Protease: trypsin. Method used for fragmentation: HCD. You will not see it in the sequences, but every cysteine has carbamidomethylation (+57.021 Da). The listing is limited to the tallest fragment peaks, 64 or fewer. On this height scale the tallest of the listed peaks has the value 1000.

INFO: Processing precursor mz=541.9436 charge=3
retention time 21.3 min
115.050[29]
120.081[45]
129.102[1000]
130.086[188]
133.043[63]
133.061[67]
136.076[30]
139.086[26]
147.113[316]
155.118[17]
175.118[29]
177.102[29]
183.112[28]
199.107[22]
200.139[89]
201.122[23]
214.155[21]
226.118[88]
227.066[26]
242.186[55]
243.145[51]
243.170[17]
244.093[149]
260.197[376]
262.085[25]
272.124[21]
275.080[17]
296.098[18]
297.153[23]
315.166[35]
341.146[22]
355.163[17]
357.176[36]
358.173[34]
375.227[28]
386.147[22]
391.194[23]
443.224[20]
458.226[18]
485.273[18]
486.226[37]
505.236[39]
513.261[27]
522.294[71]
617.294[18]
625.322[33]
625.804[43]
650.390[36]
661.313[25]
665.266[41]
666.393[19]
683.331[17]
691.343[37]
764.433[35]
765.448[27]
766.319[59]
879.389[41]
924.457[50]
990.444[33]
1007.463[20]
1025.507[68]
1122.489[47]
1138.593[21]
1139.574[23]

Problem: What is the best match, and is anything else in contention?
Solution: [Carbamyl]-AKDQLTCNKFDLK
How sure: 99%

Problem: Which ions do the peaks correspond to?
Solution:
115.050 b1
120.081 immonium F
129.102 y1-H2O
130.086 y1-NH3
133.043 immonium C(cam)
147.113 y1
226.118 b2-NH3
242.186 y2-H2O
243.145 b2
243.170 y2-NH3
244.093 int(DQ)
260.197 y2
262.085 int(TC)
275.080 int(CN)
341.146 b3-NH3
357.176 int(DQL)
358.173 b3
375.227 y3
458.226 int(DQLT)
485.273 int(KDQL)
486.226 b4
513.261 y8++
522.294 y4
625.322 y10-NH3++
650.390 y5
683.331 b6-NH3
691.343 y11++
764.433 y6
924.457 y7
1025.507 y8
1138.593 y9

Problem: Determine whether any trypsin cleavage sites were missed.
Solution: 2; cleavage was missed after K2 and K9.